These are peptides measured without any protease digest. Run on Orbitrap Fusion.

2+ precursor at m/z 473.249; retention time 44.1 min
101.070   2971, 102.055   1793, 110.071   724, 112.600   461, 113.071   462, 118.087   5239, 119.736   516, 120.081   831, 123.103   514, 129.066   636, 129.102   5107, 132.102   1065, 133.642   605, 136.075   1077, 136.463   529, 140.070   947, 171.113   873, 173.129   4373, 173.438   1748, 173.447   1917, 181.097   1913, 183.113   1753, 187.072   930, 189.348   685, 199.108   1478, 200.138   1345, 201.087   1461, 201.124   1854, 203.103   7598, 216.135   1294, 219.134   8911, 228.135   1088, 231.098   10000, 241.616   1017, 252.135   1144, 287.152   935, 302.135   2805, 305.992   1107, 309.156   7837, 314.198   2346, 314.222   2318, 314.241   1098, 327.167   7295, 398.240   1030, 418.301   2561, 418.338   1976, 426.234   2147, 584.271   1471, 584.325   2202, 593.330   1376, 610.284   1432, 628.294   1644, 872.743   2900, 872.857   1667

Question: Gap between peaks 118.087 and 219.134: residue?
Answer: Gap 101.047: threonine (T), residue mass 101.048.

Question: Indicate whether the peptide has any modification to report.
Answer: No, none.

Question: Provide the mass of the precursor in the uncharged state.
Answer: Evaluating 2 × (m/z − 1.00728) gives 944.483 Da.

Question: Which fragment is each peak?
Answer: 118.087 [y(1) +V]; 219.134 [y(2) +T]; 231.098 [b(2) +TE]; 302.135 [b(3) +A]; 628.294 [b(6) +PTQ]; 201.124 [y(2)-H2O]; 610.284 [b(6)-H2O]; 203.103 [a(2)]; 309.156 [internal PTQ-H2O]; 327.167 [internal PTQ]; 426.234 [internal PTQV]; 101.070 [imm. Q]; 102.055 [imm. E]

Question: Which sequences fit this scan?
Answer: TEAPTQVTV
Confidence: 0.99
Close rivals: none in contention

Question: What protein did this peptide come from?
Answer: Dual specificity tyrosine-phosphorylation-regulated kinase 1A (DYRK1A, Q13627), residues 571 to 579.

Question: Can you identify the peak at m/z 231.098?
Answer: m/z 231.098 corresponds to b(2), i.e. the first 2 residues (TE), charge 1+.

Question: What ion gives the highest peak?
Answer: The m/z 231.098 peak is b(2), meaning the first 2 residues (TE), charge 1+.